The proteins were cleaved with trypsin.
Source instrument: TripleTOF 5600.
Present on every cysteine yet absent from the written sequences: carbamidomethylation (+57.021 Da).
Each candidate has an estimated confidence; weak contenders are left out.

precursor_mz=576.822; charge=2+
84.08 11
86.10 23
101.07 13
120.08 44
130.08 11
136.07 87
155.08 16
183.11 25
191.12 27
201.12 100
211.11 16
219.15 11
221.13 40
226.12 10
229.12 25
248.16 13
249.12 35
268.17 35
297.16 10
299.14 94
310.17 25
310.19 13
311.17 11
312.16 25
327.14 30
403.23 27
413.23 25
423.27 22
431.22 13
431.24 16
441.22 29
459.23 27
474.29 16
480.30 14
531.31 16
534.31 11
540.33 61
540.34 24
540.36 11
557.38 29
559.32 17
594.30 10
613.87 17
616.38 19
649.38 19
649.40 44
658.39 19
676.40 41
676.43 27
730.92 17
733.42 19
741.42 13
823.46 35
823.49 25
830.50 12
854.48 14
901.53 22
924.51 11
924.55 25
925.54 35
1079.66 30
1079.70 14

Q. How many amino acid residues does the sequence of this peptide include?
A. Its length is 10 residues.

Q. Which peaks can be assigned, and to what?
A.
* 84.08 = Imm-K-NH3
* 86.10 = Imm-L/I
* 120.08 = Imm-F
* 130.08 = y1-NH3
* 136.07 = Imm-Y
* 201.12 = a2
* 211.11 = b2-H2O
* 229.12 = b2
* 310.17 = y2
* 459.23 = b4-H2O
* 676.40 = y6
* 823.46 = y7
* 924.51 = y8

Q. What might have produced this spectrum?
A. EVTFVPGLYK
Confidence: near certain

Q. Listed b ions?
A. b2.

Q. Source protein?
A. DNA topoisomerase 2-alpha (TOP2A, P11388), residues 74 to 83; it is shared, with other genes numbering 1.